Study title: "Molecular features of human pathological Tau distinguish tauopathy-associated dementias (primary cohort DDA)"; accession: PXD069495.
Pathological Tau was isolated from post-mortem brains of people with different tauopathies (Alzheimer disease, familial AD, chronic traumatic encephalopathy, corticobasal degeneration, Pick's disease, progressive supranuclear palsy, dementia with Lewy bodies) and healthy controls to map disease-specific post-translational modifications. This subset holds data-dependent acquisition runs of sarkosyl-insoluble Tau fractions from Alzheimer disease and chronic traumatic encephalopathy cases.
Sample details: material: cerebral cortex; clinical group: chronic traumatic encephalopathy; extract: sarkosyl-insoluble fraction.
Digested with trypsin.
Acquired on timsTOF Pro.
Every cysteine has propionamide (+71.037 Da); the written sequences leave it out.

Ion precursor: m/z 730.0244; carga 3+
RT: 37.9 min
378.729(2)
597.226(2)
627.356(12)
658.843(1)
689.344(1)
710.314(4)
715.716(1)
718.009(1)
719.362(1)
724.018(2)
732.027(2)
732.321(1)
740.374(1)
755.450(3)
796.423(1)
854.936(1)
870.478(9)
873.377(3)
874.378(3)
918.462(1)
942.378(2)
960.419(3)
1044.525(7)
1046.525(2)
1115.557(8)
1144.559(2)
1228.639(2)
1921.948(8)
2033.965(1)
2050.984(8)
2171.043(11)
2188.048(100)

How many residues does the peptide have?
Peptide length = 18 residues.

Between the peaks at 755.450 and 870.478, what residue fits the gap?
Subtraction gives 115.028, which matches the residue mass of aspartate (D) (115.027).

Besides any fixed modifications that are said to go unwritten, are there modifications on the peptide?
Negative.

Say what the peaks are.
597.226 → b5
627.356 → y5
710.314 → b6
724.018 → parent-H2O^3+
755.450 → y6
796.423 → y13^2+
870.478 → y7
873.377 → b7
874.378 → b7 iso1
960.419 → b8
1044.525 → y8
1115.557 → y9
1228.639 → y10
1921.948 → y16
2033.965 → y17-NH3
2050.984 → y17
2188.048 → parent

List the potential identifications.
HESENLYSIACDKPQQVR, 99%

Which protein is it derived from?
Collagen alpha-2(VI) chain (COL6A2, P12110), residues 767 to 784.

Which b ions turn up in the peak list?
b5, b6, b7 and b8.